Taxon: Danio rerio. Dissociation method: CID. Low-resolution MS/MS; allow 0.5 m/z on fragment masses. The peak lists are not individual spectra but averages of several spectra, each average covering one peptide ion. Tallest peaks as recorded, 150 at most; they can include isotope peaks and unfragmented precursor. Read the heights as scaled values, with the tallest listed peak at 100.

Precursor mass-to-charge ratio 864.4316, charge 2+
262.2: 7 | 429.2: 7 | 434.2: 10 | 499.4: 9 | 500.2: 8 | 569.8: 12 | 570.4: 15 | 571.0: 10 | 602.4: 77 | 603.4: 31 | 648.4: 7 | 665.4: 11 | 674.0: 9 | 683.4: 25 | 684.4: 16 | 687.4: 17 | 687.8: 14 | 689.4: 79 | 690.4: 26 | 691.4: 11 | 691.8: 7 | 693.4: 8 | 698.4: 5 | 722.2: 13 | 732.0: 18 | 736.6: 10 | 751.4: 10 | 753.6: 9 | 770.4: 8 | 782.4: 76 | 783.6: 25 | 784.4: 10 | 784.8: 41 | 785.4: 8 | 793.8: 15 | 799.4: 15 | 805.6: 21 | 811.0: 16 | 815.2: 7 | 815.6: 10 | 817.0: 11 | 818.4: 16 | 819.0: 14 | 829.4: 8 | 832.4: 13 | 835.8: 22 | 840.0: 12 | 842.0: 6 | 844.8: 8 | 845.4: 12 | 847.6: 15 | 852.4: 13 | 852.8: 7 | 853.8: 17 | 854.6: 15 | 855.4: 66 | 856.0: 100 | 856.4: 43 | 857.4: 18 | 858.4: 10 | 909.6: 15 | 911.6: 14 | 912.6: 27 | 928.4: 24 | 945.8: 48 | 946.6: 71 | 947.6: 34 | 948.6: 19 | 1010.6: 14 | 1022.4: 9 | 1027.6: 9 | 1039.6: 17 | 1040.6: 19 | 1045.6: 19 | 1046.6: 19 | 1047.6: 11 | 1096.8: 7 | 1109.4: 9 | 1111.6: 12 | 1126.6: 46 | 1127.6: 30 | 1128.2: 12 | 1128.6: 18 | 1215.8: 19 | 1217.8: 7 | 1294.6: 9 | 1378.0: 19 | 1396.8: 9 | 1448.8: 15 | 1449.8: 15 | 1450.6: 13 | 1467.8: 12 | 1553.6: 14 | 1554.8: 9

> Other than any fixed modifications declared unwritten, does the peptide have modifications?
Yes, namely cyclisation to pyroglutamate on Q1.

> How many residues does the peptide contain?
18 residues.

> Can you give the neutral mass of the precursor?
First m/z − 1.00728, then × 2: 1726.849 Da.

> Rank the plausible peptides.
#1 Q(-17.03)TAASAGLVEQSPATASR: 0.99

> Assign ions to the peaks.
mz,ion
262.2,y2
434.2,y4
570.4,b7
602.4,y6
603.4,y6 13C
665.4,b8-H2O
683.4,b8
687.4,y14 2+
689.4,y7
690.4,y7 13C
782.4,b9
783.6,b9 13C
855.4,precursor-H2O 2+
911.6,b10
946.6,y9
947.6,y9 13C
1027.6,y10-H2O
1039.6,b11
1045.6,y10
1126.6,b12
1127.6,b12 13C
1215.8,y12
1294.6,b14
1448.8,b16-H2O
1449.8,b16-NH3